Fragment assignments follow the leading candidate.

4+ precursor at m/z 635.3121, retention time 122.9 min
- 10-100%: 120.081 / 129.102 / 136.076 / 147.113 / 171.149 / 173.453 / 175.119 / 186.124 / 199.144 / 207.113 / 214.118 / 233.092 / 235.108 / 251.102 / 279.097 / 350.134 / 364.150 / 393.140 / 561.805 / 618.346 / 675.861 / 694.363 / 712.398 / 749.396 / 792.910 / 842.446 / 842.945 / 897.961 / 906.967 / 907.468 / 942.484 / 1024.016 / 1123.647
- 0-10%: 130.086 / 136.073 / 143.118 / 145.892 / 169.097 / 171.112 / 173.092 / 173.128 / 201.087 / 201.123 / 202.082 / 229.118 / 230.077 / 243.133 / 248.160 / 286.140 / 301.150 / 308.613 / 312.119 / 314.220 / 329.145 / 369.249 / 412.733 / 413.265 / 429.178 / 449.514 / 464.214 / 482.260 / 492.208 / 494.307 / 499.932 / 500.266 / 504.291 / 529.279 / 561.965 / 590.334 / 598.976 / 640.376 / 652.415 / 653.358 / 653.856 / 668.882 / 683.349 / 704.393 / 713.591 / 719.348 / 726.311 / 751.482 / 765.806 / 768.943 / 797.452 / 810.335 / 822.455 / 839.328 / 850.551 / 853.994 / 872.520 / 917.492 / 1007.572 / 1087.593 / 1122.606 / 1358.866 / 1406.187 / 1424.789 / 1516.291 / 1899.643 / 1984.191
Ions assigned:
y1 175.119
y6 694.363
y7 822.455
y9 1007.572
y9^2+ 504.291
y10 1122.606
y10^2+ 561.805
y11^2+ 618.346
y12^2+ 675.861
y13^2+ 749.396
y13^3+ 499.932
y14^2+ 792.910
y15^2+ 842.446
y15^3+ 561.965
y16^2+ 906.967
y17^2+ 942.484
y18^2+ 1024.016
b2 279.097
b3 393.140
b4 492.208
b6 726.311
y16-18^2+ 897.961
a2 251.102
a4 464.214
AE-28 internal 173.092
GK internal 186.124
AE internal 201.087
EV-28 internal 201.123
DN-28 internal 202.082
YA-28 internal 207.113
NV internal 214.118
EV internal 229.118
DN internal 230.077
YA internal 235.108
IDG internal 286.140
DGK internal 301.150
GKK internal 314.220
DNV internal 329.145
SFD internal 350.134
YAE internal 364.150
imm F 120.081
imm Y 136.076
y13^3+ isotope 500.266
y15^2+ isotope 842.945
y16^2+ isotope 907.468
Best match: YDNVYAEVSFDIDGKKPGHVER
How sure: confident, 99%
PTMs: none
Elemental formula: C113H168N30O37
Precursor error: +0.2 ppm
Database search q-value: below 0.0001
Organism: Sulfurospirillum multivorans
Measured neutral mass: 2537.219 Da

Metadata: The study's record names Sulfurospirillum multivorans and Sulfurospirillum cavolei NBRC 109482. Sample conditions: material: cells; extract: crude extract, short SDS gel cleanup. Digested with trypsin. The instrument in this experiment was Orbitrap Fusion; ions were fragmented by HCD.